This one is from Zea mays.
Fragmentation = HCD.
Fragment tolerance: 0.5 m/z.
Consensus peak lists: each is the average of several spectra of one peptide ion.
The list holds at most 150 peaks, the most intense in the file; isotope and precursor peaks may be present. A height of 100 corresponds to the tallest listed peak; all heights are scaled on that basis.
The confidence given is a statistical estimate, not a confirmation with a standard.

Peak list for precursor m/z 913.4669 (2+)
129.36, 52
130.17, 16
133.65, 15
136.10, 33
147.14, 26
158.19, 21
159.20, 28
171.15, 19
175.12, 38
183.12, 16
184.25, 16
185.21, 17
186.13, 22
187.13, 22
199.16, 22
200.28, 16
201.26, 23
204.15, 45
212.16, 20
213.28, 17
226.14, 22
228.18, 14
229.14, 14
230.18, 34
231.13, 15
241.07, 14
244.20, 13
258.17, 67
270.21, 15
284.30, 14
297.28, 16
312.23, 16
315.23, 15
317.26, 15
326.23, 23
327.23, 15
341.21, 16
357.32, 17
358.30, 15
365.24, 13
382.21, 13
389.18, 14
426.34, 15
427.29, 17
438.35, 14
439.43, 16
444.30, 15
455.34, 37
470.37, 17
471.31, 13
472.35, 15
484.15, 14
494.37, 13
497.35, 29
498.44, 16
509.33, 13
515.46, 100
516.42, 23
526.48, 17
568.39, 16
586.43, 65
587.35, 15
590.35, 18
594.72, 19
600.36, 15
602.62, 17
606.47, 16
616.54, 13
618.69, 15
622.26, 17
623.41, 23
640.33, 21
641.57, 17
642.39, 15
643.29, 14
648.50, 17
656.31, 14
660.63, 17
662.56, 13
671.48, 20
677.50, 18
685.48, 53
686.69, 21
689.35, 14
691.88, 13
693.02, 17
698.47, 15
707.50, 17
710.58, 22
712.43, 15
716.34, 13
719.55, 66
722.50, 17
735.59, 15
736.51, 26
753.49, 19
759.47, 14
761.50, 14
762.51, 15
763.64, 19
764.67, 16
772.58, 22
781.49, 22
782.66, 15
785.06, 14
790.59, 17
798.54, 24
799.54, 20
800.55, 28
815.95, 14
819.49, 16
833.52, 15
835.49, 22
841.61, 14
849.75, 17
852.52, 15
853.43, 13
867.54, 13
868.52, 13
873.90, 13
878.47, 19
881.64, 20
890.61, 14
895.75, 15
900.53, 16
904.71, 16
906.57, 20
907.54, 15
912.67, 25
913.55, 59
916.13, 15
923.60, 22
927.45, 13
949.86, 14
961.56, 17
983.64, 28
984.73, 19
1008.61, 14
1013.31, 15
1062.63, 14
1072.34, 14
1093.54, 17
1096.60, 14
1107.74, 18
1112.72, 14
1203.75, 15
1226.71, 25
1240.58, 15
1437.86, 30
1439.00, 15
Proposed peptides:
* WAMPNNEANIVAPTIGK - 99%
Mods: none | Formula: C81H128N22O24S | Calculated monoisotopic mass: 1824.9193 Da | Intensity explained: 28% | Cleavages seen: 12 of 16 | Order taken from the database: W1-A2, P4-N5, A8-N9, P13-T14
Annotation: 147.14 -> y1 | 204.15 -> y2 | 317.26 -> y3 | 515.46 -> y5 | 586.43 -> y6 | 685.48 -> y7 | 798.54 -> y8 | 983.64 -> y10 | 1112.72 -> y11 | 1226.71 -> y12 | 1437.86 -> y14 | 719.55 -> y14++ | 258.17 -> b2 | 389.18 -> b3 | 600.36 -> b5 | 1240.58 -> b11 | 186.13 -> y2-H2O | 187.13 -> y2-NH3 | 497.35 -> y5-H2O | 568.39 -> y6-H2O | 781.49 -> y8-NH3 | 230.18 -> a2 | 904.71 -> p-H2O++ | 516.42 -> y5 iso1 | 587.35 -> y6 iso1 | 984.73 -> y10 iso1 | 1439.00 -> y14 iso1